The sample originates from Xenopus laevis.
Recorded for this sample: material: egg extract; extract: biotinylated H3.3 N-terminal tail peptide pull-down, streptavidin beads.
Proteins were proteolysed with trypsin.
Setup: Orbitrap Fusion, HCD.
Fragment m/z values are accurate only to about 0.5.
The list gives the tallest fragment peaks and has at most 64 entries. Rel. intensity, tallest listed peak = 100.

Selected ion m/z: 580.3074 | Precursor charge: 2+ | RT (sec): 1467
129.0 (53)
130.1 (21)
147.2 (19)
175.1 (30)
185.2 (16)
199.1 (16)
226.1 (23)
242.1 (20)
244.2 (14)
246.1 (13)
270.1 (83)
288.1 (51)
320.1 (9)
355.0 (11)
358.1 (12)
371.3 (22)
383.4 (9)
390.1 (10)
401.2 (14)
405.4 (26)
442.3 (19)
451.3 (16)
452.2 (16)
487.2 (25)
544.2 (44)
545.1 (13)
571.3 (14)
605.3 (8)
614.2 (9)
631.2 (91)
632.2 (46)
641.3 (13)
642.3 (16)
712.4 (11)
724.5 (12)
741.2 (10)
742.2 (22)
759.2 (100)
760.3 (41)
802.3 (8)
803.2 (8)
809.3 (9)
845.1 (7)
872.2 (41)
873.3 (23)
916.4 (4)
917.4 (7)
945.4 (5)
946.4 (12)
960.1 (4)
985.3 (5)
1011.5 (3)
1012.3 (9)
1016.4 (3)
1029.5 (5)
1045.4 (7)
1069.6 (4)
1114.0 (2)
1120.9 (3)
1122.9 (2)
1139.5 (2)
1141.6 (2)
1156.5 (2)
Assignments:
759.2 y8+
631.2 y7+
270.1 b3-H2O+
288.1 b3+
632.2 y7+ isotope
544.2 y6+
872.2 y9+
760.3 y8+ isotope
175.1 y1+ or b2+
487.2 y5+
873.3 y9+ isotope
371.3 y8-H2O++
742.2 y8-NH3+ or a8+
147.2 a2+
571.3 prec-H2O++
401.2 b4+
545.1 y6+ isotope
246.1 y2+
390.1 y4+
741.2 y8-H2O+
614.2 y7-NH3+
809.3 b9-H2O+
Possible sequences:
#1 SSLLQSGPGSAR (99%)
Modified residues: none
Molecular formula: C47H82N16O18
Precursor mass error: +0.8 ppm
Intensity explained: 62%
Bond coverage: 7 of 11
From protein: Elongator complex protein 5 (LOC108703581, A0A8J0U269)
Residues: 269-280
Taxon: Xenopus laevis